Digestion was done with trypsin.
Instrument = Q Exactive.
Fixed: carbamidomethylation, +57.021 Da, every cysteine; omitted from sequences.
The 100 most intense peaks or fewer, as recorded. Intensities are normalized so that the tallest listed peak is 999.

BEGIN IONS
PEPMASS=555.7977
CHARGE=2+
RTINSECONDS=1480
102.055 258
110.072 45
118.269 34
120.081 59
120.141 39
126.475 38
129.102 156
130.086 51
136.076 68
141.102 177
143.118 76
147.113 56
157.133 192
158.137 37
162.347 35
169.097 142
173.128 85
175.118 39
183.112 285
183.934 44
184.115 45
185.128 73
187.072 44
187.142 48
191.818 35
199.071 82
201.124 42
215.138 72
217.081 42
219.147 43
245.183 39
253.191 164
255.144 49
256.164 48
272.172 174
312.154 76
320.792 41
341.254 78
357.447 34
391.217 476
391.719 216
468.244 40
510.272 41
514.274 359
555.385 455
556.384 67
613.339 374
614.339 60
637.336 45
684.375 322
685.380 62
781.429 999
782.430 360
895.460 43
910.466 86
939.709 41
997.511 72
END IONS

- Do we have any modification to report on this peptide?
  No, there is none to report.

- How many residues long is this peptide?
  10 residues in total.

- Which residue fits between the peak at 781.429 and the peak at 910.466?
  The separation is 129.037, consistent with glutamate (E) at residue mass 129.043.

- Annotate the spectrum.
  175.118 -> y1 +R | 272.172 -> y2 +P | 514.274 -> y4 +QN | 613.339 -> y5 +V | 684.375 -> y6 +A | 781.429 -> y7 +P | 391.217 -> y7^2+ | 910.466 -> y8 +E | 997.511 -> y9 +S | 201.124 -> b2 +LS | 255.144 -> y2-NH3 | 183.112 -> b2-H2O | 312.154 -> b3-H2O | 173.128 -> a2 | 141.102 -> internal PA-CO | 169.097 -> internal PA | 199.071 -> internal SE-H2O | 217.081 -> internal SE | 102.055 -> imm E | 184.115 -> b2-H2O isotope | 391.719 -> y7^2+ isotope | 614.339 -> y5 isotope | 685.380 -> y6 isotope | 782.430 -> y7 isotope

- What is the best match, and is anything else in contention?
  LSEPAVQNPR
Chance of being right: 99%

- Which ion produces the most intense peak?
  Assignment for m/z 781.429: y7, i.e. the last 7 residues (PAVQNPR), charge 1+.

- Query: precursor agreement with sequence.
  We calculate m/z 555.7987, so the error is -1.9 ppm.

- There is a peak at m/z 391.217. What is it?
  Ion: y7^2+. m/z: 391.217. Corresponds to the last 7 residues (PAVQNPR), charge 2+.

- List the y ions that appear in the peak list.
  y1, y2, y4, y5, y6, y7, y8 and y9.